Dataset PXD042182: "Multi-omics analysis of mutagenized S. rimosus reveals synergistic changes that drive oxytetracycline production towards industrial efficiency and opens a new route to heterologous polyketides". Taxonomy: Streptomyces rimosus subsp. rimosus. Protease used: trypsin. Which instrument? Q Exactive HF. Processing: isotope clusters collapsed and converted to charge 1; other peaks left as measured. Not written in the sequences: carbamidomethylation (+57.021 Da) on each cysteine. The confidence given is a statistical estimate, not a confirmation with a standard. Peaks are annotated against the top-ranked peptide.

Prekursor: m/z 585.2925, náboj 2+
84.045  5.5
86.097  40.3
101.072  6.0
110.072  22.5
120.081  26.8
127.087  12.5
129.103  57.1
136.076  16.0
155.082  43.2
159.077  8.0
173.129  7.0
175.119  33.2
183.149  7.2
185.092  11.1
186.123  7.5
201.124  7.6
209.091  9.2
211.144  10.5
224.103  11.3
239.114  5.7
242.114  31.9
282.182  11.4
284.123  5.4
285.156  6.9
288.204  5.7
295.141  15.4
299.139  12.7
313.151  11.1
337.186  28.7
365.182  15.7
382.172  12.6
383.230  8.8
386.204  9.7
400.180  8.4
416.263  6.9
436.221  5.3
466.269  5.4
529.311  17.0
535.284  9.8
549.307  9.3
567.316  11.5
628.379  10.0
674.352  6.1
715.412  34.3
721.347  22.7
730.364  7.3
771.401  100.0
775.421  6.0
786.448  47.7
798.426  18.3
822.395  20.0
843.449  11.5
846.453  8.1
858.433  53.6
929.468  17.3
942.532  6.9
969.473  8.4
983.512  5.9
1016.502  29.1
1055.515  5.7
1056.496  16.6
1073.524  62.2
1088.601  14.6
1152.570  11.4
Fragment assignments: 175.119 (y1), 535.284 (y5), 721.347 (y7), 822.395 (y8), 969.473 (y9), 1056.496 (y10), 201.124 (b2), 173.129 (a2), 84.045 (immonium E-H2O), 86.097 (immonium L/I), 120.081 (immonium F)
Putative IDs:
1. ISFTGETTTGR	confident, 99%
Mass error: -1.7 ppm; Organism: Streptomyces rimosus; Precursor neutral mass: 1168.570 Da; Order not fixed by the main ion series: G5-E6, T7-G10